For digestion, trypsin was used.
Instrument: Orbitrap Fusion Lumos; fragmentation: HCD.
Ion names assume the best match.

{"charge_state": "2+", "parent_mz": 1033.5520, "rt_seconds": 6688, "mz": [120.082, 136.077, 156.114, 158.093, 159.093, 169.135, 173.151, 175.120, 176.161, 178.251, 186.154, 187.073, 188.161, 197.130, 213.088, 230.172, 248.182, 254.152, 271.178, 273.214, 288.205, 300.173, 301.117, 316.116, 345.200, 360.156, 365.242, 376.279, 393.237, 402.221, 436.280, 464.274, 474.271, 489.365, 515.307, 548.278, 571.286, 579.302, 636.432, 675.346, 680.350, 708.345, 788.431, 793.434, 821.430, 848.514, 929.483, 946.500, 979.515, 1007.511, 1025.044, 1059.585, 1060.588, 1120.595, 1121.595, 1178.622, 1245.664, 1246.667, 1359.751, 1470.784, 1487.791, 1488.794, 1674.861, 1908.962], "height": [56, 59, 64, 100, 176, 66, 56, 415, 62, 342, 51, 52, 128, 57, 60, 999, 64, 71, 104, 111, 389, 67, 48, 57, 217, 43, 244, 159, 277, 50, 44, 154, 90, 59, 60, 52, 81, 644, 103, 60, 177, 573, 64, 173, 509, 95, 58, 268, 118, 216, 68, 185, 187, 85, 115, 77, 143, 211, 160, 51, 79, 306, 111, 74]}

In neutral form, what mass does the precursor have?
The m/z less the proton mass (1.00728), all multiplied by 2, is 2065.089 Da.

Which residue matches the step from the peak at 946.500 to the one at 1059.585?
The gap is 113.085, which matches leucine or isoleucine (L/I), residue mass 113.084.

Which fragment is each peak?
y1 +R 175.120; y2 +I 288.205; y4 +GE 474.271; y6 +SN 675.346; y7 +L 788.431; y9 +GT 946.500; y10 +L 1059.585; y11 +W 1245.664; y13 +EL 1487.791; b1 +(tmt)-Y 393.237; b2 +A 464.274; b3 +D 579.302; b4 +E 708.345; b5 +L 821.430; b6 +W 1007.511; b7 +L 1120.595; y1-17 158.093; y2-17 271.178; y5-17 571.286; y9-17 929.483; a1 365.242; a2 436.280; a4 680.350; a5 793.434; a6 979.515; precursor-17(2+) 1025.044; int(AD) 187.073; int(LW) 300.173; int(NGE) 301.117; int(ADE) 316.116; imm Y 136.077; imm W 159.093; tag ion 230.172; y10 M+1 1060.588; b7 M+1 1121.595; y11 M+1 1246.667

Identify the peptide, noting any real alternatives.
(tmt)-YADELWLGTLSNGEIR
Match probability: 99%

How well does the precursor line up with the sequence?
The error is +10.2 ppm relative to the theoretical m/z of 1033.5414.